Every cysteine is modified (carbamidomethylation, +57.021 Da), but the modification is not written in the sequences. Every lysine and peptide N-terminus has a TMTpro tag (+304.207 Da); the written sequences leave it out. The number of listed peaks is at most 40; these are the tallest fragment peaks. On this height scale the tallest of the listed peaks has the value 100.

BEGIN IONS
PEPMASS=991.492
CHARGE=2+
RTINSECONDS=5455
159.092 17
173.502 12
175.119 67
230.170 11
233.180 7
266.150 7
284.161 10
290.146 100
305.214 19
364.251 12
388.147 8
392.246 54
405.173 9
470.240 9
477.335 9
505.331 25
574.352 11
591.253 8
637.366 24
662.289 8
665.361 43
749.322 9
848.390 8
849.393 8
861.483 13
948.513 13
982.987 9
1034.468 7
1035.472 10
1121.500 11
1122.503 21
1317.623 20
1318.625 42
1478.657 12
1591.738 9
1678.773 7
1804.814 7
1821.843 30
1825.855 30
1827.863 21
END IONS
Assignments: 159.09 [immonium W]; 175.12 [y1+]; 266.15 [int. PVS-H2O]; 284.16 [int. PVS]; 290.15 [y2+]; 305.21 [cleaved tag]; 364.25 [a1+]; 388.15 [y3-NH3+]; 392.25 [b1+]; 405.17 [y3+]; 470.24 [int. LCPV]; 477.34 [a2+]; 505.33 [b2+]; 591.25 [y4+]; 637.37 [a3+]; 662.29 [y5+]; 665.36 [b3+]; 749.32 [y6+]; 848.39 [y7+]; 849.39 [y7+ isotope]; 861.48 [b5+]; 948.51 [b6+]; 982.99 [p-NH3++]; 1034.47 [y8+]; 1121.50 [y9+]; 1317.62 [y11+]
Putative IDs:
1) SLCPVSWVSAWDDR (confidence 0.99)
Elemental formula: C82[13C]7H133N21[15N]2O26S

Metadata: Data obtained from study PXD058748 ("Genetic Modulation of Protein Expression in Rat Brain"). The analysed material came from Rattus norvegicus. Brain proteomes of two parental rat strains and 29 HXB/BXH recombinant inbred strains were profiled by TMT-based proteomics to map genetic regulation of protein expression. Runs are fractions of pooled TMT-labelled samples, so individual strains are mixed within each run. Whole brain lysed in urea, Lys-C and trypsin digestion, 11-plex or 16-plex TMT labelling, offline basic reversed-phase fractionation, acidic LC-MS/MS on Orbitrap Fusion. Sample details: material: whole brain. The proteins had been digested by trypsin. How were the spectra acquired? On Orbitrap Fusion, using HCD.